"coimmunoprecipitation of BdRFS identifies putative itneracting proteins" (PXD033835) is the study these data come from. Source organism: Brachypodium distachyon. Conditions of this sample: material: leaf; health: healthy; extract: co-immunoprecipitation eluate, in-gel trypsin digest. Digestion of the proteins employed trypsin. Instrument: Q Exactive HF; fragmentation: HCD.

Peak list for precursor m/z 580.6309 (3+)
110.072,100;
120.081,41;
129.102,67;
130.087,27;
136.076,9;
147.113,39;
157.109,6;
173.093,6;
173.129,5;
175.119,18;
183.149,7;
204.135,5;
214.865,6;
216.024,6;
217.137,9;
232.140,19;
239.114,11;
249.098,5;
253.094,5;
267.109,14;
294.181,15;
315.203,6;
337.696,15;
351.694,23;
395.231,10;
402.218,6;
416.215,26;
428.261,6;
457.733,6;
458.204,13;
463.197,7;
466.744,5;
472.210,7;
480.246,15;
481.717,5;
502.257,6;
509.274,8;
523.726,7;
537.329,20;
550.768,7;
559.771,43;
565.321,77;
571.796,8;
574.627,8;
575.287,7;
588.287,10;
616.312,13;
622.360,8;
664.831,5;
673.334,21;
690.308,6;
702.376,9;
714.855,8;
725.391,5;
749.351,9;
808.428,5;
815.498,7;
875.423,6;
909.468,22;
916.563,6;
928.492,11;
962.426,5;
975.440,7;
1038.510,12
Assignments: 147.113 -> y1, 294.181 -> y2, 395.231 -> y3, 509.274 -> y4, 622.360 -> y5, 808.428 -> y7, 909.468 -> y8, 1038.510 -> y9, 588.287 -> y10++, 428.261 -> b4, 565.321 -> b5, 702.376 -> b6, 351.694 -> b6++, 416.215 -> b7++, 466.744 -> b8++, 502.257 -> b9++, 559.771 -> b10++, 616.312 -> b11++, 673.334 -> b12++, 129.102 -> y1-H2O, 130.087 -> y1-NH3, 457.733 -> b8-H2O++, 550.768 -> b10-H2O++, 664.831 -> b12-NH3++, 714.855 -> b13-H2O++, 537.329 -> a5, 574.627 -> parent-H2O+++, 173.093 -> int(TA), 239.114 -> int(HE-CO), 249.098 -> int(HE-H2O), 267.109 -> int(HE), 110.072 -> immonium H, 120.081 -> immonium F
Candidate peptides:
  RLTGHHETADINTFK | 99%
Mods: none; Calculated mass: 1738.8751 Da; Share of listed intensity explained: 73%; Cleavages seen: 11 of 14; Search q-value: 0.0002; Protein: Glutamine synthetase (LOC100824429, I1H7X9); Taxon: Brachypodium distachyon; Measured neutral mass: 1738.871 Da